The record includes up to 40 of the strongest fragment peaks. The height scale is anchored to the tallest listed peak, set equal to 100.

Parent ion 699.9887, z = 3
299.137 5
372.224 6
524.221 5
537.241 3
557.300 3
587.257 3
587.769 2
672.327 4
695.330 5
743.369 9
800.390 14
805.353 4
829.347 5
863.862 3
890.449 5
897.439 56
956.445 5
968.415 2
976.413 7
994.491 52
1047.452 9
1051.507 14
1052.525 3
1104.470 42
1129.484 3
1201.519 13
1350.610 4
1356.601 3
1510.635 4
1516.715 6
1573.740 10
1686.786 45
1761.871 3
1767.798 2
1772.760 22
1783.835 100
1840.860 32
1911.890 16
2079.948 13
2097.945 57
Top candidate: unidentified
Neutral mass: 2096.944 Da

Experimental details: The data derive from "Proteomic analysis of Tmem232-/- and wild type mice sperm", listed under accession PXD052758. The sample comes from Mus musculus. Recorded for this sample: material: sperm from caudal epididymis; time: 8 weeks old; multiplexed genotypes: Tmem232 knockout and wild type. Proteolytic enzyme: trypsin. The instrument was timsTOF Pro. These are deconvoluted peaks, so an ion of higher charge, the precursor included, can appear at its 1+ m/z.